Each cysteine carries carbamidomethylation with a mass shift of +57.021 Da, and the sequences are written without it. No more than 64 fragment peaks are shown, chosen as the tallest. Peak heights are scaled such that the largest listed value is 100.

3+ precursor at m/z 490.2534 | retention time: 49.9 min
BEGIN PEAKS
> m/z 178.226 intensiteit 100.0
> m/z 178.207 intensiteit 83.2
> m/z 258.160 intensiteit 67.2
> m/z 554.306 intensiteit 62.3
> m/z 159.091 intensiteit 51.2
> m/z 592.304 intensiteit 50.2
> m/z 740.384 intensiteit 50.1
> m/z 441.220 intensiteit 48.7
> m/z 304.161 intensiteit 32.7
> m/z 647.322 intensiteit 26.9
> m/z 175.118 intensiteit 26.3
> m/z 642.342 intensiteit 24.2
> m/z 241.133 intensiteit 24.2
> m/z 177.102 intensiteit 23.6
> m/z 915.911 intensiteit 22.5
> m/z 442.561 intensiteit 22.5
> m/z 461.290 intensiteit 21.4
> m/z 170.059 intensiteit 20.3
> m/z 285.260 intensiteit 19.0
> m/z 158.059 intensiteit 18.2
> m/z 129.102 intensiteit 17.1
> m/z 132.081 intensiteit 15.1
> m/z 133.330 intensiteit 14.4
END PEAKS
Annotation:
- y1 +R, 175.12
- y2 +E, 304.16
- y3 +H, 441.22
- y4 +L, 554.31
- y5 +W, 740.38
- y8^2+ +SNK[GG], 592.30
- a2, 258.16
- immonium W, 159.09
First choice: WVSNK[GG]WLHER
Certainty: 0.99
Alternative assignments: none
Error: +0.8 ppm
Explained intensity: 46%
Cleavages seen: 6 of 9
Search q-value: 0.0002
Species: Homo sapiens
Neutral mass: 1467.738 Da
Order not fixed by the main ion series: W1-V2, S3-K5

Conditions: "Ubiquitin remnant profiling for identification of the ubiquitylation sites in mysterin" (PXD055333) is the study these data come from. Sample origin: Homo sapiens. Sample conditions: strain: HEK293T; material: cells; genotype: mysterin RING finger and ATPase mutant (H4014N/K2426A/K2775A) overexpression; extract: K-ε-GG ubiquitin remnant peptide enrichment. Proteolysis: trypsin. Mass spectrometer Orbitrap Fusion Lumos, fragmentation HCD.